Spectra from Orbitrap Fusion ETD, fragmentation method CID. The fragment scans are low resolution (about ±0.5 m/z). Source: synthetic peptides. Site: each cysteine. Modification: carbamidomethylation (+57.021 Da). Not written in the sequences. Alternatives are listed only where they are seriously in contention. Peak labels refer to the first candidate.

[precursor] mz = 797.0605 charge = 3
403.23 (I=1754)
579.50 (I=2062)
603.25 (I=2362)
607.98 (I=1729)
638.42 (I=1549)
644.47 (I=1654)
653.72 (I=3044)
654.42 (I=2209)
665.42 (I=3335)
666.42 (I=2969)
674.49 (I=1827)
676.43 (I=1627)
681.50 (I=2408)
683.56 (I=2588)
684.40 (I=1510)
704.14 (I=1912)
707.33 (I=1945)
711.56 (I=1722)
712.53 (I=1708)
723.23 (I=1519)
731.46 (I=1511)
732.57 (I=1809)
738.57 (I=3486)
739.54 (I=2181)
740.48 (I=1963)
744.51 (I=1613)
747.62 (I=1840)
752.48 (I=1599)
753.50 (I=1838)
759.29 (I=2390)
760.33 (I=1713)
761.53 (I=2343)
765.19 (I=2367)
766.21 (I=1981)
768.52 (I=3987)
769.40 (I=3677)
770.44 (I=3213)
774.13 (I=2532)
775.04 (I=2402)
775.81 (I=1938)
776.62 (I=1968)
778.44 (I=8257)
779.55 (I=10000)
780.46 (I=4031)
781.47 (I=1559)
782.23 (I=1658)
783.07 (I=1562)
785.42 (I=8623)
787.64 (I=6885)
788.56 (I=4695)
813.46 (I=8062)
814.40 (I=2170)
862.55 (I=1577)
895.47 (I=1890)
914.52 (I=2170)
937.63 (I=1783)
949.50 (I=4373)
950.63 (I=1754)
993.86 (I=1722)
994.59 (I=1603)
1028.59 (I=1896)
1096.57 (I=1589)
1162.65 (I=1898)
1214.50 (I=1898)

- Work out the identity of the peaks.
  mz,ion
403.23,y3
603.25,y5
813.46,y7
914.52,y8
1028.59,y9
674.49,y12++
653.72,y17+++
782.23,b7
895.47,b8
1214.50,b11
607.98,b11++
681.50,b12++
738.57,b13++
937.63,b17++
993.86,b18++
814.40,y7 M+1

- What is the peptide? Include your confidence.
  {"DLDSHTLIM[Oxidation]GDFNTPLSILDR": 0.99}